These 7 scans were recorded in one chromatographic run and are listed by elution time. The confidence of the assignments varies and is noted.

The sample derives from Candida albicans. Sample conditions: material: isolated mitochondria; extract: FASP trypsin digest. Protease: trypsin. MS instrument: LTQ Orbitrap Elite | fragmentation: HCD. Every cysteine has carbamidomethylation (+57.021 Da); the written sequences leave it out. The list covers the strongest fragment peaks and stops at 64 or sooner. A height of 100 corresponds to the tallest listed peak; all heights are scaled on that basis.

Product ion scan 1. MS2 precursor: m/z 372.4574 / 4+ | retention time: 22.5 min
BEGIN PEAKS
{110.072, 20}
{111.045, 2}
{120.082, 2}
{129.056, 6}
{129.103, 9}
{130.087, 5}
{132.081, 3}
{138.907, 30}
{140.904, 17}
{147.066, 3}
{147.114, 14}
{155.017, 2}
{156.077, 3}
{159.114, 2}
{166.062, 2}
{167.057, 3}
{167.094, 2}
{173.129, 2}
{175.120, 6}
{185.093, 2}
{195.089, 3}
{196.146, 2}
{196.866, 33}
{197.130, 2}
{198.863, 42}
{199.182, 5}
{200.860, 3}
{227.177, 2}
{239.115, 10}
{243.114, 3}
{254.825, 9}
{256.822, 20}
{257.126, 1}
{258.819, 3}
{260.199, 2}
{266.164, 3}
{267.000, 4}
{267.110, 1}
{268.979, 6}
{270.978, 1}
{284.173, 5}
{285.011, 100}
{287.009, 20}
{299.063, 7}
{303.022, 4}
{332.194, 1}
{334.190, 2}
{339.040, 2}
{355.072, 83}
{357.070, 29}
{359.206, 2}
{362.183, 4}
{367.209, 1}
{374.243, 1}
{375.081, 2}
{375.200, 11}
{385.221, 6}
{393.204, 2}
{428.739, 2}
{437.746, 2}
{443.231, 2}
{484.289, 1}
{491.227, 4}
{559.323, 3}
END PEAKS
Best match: (-17.03)-QLHEKPSVTVTHK
Confidence in the match: fairly high, 90%
Runners-up: nothing close
Mods: cyclisation to pyroglutamate on the N-terminus
Mass error: +4.4 ppm
Cleavages seen: 6 of 12
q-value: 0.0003
Observed mass: 1485.800 Da
Stretches of unproven order: Q1-H3, K5-T9
Fragment matches: imm H = 110.072, y1-18 = 129.103, y1-17 = 130.087, y1 = 147.114, a2 = 197.130, y2-18 = 266.164, y2 = 284.173, a3 = 334.190, b3 = 362.183, y3-18 = 367.209, y3 = 385.221, b7-18^2+ = 393.204, b8-17^2+ = 443.231, y4 = 484.289, b4 = 491.227

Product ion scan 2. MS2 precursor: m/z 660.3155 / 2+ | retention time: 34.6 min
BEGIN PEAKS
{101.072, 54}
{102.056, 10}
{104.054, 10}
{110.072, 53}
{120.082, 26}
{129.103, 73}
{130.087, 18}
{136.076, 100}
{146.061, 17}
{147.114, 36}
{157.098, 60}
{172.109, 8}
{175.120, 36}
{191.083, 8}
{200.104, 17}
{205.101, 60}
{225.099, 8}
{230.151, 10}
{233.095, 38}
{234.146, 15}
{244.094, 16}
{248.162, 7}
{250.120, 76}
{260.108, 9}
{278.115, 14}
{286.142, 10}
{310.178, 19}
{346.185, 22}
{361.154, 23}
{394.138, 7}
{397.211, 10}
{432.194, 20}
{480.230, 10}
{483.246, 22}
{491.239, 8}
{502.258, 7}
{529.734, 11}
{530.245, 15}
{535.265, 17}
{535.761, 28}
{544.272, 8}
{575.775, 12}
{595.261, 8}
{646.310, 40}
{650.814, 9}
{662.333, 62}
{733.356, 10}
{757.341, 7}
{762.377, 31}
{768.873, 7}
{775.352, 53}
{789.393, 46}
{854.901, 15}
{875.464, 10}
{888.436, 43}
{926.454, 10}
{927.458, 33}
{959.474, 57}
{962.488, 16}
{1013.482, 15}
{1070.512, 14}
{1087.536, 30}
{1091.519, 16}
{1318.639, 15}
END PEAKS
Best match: TMQAIEYHGNR
Confidence in the match: high, 99%
Runners-up: nothing close
Mods: none
Mass error: +5.8 ppm
Cleavages seen: 8 of 10
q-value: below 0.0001
Observed mass: 1318.616 Da
Stretches of unproven order: T1-M2, G9-N10
Fragment matches: imm Q = 101.072, imm E = 102.056, imm M = 104.054, imm H = 110.072, imm Y = 136.076, int(QA-28) = 172.109, y1 = 175.120, int(QA) = 200.104, a2 = 205.101, b2 = 233.095, int(MQ) = 260.108, y3 = 346.185, b3 = 361.154, b4 = 432.194, y4 = 483.246, y9-18^2+ = 535.265, y9-17^2+ = 535.761, y9^2+ = 544.272, y5 = 646.310, y6-18 = 757.341, y6 = 775.352, y7 = 888.436, y8 = 959.474, y9-17 = 1070.512, y9 = 1087.536

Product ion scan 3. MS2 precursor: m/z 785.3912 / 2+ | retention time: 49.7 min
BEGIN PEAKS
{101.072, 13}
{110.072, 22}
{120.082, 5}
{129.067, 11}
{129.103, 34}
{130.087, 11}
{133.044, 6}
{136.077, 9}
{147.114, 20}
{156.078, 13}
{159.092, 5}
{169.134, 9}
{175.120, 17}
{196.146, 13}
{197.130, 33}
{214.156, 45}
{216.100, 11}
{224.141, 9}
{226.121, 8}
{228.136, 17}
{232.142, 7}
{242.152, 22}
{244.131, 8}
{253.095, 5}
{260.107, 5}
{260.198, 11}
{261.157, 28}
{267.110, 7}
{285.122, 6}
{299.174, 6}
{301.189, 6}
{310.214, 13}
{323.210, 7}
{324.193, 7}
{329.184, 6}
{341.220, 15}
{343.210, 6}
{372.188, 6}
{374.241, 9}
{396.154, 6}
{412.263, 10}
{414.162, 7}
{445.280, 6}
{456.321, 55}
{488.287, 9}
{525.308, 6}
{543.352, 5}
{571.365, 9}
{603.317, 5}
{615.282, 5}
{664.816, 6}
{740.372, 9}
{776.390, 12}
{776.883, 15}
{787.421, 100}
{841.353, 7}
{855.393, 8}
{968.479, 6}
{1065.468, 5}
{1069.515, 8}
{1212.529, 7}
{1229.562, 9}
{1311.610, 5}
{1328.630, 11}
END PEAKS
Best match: QIVCTLDHDVQNK
Confidence in the match: high, 99%
Runners-up: nothing close
Mods: only the fixed ones
Mass error: +3.9 ppm
Cleavages seen: 10 of 12
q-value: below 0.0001
Observed mass: 1568.768 Da
Stretches of unproven order: Q1-I2, V10-Q11
Fragment matches: a1 = 101.072, imm H = 110.072, y1-18 = 129.103, y1-17 = 130.087, imm C(cam) = 133.044, y1 = 147.114, a2 = 214.156, b2-18 = 224.141, int(VQ) = 228.136, b2 = 242.152, y2-17 = 244.131, int(DH) = 253.095, int(VC) = 260.107, y2 = 261.157, b3-18 = 323.210, b3-17 = 324.193, b3 = 341.220, y3-17 = 372.188, y4 = 488.287, y5 = 603.317, y10^2+ = 615.282, y11^2+ = 664.816, y6 = 740.372, p-18^2+ = 776.390, p-17^2+ = 776.883, y7 = 855.393, y8 = 968.479, b9-17 = 1065.468, y9 = 1069.515, y10-17 = 1212.529, y10 = 1229.562, y11-17 = 1311.610, y11 = 1328.630

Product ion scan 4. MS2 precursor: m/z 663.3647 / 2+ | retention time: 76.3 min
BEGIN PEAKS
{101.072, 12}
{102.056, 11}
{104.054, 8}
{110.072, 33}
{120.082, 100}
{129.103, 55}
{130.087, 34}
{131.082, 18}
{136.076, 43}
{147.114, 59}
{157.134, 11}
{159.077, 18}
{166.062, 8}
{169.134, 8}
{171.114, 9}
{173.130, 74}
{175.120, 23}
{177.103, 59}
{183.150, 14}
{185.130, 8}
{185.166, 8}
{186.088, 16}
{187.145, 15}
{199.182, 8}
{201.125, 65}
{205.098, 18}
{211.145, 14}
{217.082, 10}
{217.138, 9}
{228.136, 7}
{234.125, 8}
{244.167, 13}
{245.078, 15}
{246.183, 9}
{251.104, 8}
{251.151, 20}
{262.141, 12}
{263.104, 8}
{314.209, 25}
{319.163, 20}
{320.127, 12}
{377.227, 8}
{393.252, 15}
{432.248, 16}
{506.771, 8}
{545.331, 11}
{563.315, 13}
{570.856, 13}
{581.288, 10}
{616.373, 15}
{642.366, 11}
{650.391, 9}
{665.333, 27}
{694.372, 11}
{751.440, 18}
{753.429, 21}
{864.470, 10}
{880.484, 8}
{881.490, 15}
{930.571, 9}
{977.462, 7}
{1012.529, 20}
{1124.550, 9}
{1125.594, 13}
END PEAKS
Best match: SLLMQHALLGDK
Confidence in the match: fairly high, 90%
Runners-up: nothing close
Mods: none
Mass error: -1.9 ppm
Cleavages seen: 10 of 11
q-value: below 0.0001
Observed mass: 1324.715 Da
Stretches of unproven order: S1-L2
Fragment matches: imm Q = 101.072, imm M = 104.054, imm H = 110.072, y1-18 = 129.103, y1-17 = 130.087, y1 = 147.114, a2 = 173.130, b2 = 201.125, y2 = 262.141, b3 = 314.209, y3 = 319.163, y4 = 432.248, y9^2+ = 506.771, y5 = 545.331, y10^2+ = 563.315, y6 = 616.373, y7 = 753.429, y8-17 = 864.470, y8 = 881.490, y9 = 1012.529

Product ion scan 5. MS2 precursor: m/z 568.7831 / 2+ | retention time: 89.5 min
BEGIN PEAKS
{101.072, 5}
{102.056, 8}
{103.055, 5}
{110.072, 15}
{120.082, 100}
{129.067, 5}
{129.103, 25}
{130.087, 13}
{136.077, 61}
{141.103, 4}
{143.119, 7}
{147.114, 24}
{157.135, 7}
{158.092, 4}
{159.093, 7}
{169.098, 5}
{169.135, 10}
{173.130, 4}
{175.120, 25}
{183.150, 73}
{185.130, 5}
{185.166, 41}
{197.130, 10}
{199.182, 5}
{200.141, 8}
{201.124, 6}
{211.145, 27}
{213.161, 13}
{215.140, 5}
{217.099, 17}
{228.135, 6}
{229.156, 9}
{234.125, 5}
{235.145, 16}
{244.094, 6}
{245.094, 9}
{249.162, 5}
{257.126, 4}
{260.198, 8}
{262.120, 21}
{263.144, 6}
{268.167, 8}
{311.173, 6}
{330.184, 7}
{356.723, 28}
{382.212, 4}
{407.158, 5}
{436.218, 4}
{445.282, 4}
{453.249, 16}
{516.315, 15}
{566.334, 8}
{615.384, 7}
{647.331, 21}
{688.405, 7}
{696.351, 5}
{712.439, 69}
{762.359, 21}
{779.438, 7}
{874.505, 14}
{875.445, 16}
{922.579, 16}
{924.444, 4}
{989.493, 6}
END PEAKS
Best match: FNLDMNNLR
Confidence in the match: high, 99%
Runners-up: nothing close
Mods: none
Mass error: +6.3 ppm
Cleavages seen: 5 of 8
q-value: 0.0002
Observed mass: 1135.552 Da
Stretches of unproven order: M5-L8
Fragment matches: imm F = 120.082, y1-17 = 158.092, y1 = 175.120, a2 = 234.125, b2-17 = 245.094, b2 = 262.120, y5 = 647.331, y6 = 762.359, y7 = 875.445, y8 = 989.493

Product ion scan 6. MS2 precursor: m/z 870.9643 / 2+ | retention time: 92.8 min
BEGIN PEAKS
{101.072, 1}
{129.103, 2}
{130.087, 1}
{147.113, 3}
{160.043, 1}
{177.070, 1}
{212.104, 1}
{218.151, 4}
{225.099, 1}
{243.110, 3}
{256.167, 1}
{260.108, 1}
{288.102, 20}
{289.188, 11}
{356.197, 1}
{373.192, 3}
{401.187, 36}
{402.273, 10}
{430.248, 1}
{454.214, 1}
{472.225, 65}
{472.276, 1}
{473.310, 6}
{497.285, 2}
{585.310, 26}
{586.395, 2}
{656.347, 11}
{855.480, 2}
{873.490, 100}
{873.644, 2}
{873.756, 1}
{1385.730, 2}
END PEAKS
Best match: QNLPQLEGSSIENALK
Confidence in the match: low, 55%
Runners-up: nothing close
Observed mass: 1739.914 Da
Fragment matches: a1 = 101.072, y1-18 = 129.103, y1-17 = 130.087, y1 = 147.113, b2-18 = 225.099, b2 = 243.110, b3 = 356.197, y13 = 1385.730

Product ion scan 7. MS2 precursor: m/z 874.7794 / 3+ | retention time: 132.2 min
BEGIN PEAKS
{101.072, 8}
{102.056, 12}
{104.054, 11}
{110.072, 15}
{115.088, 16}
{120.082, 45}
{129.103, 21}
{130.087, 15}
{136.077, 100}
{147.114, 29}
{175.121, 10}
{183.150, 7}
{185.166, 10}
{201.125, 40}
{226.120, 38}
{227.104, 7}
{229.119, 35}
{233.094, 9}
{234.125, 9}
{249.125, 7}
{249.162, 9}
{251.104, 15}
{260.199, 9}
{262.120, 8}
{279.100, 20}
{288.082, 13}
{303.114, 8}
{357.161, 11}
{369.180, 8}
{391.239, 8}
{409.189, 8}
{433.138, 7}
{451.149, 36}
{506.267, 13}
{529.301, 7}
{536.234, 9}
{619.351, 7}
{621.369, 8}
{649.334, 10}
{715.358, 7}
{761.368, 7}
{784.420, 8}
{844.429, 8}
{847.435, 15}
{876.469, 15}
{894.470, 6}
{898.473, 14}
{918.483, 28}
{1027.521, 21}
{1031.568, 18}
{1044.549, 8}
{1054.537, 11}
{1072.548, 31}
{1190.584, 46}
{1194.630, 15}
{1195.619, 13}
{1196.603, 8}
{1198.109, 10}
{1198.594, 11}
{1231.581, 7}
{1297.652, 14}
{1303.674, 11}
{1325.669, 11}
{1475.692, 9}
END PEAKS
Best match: VEFNDRPLTPQMYLANNIDMLK
Confidence in the match: high, 99%
Runners-up: nothing close
Mods: none
Mass error: +6.9 ppm
Cleavages seen: 13 of 21
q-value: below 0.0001
Observed mass: 2621.316 Da
Stretches of unproven order: V1-E2, F3-R6, P7-T9, P10-Q11
Fragment matches: imm Q = 101.072, imm E = 102.056, imm M = 104.054, imm F = 120.082, y1-18 = 129.103, y1-17 = 130.087, imm Y = 136.077, y1 = 147.114, a2 = 201.125, int(PQ) = 226.120, b2 = 229.119, int(FN-28) = 234.125, y2 = 260.199, int(FN) = 262.120, int(PQM) = 357.161, y3 = 391.239, y4 = 506.267, y5 = 619.351, b11^2+ = 649.334, b6 = 761.368, b14-17^2+ = 844.429, y7 = 847.435, y8 = 918.483, y9 = 1031.568, a9 = 1044.549, b9-18 = 1054.537, b9 = 1072.548, y10 = 1194.630, b11 = 1297.652, y11 = 1325.669